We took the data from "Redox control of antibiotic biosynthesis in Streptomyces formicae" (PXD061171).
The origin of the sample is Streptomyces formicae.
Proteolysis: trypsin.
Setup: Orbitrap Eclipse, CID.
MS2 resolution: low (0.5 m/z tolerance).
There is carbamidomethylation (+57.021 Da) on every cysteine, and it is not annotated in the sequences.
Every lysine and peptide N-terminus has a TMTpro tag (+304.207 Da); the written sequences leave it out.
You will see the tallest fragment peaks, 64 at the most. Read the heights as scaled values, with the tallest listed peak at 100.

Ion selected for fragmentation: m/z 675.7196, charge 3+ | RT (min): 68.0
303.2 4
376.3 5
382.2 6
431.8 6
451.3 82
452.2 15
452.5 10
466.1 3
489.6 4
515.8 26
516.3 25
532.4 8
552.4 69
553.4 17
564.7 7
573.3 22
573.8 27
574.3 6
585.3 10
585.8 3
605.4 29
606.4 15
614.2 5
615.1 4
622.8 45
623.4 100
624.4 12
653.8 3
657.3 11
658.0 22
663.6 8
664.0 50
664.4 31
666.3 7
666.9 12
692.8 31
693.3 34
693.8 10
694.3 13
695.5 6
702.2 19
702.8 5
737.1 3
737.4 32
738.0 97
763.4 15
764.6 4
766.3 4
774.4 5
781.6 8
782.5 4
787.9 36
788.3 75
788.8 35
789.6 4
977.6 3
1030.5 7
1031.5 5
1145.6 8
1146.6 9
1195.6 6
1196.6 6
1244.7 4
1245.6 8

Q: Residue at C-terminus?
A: Lysine [K].

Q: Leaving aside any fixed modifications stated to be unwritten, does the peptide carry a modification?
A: Negative.

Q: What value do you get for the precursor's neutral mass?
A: Neutral mass: 2024.137 Da; formula: (m/z − 1.00728) × 3.

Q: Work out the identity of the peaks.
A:
376.3,b(1)
451.3,y(1)
452.2,y(1) isotope
466.1,b(7)++
515.8,b(8)++
532.4,b(3)
552.4,y(2)
553.4,y(2) isotope
573.8,b(9)++
622.8,b(10)++
623.4,y(3)
624.4,y(3) isotope
657.3,b(11)-H2O++
666.3,b(11)++
692.8,b(12)-H2O++
702.2,b(12)++ or b(5)
737.4,b(13)++
763.4,y(5)-H2O
764.6,y(5)-H2O isotope
781.6,y(5)
782.5,y(5) isotope
788.3,b(14)++
977.6,y(7)-H2O
1030.5,b(8)
1031.5,b(8) isotope
1145.6,b(9)
1244.7,b(10)

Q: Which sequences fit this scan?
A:
- AGVGLDNVDVSAATK - 0.99

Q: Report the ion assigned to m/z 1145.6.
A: You are looking at b(9) at m/z 1145.6, which corresponds to the first 9 residues (AGVGLDNVD), charge 1+.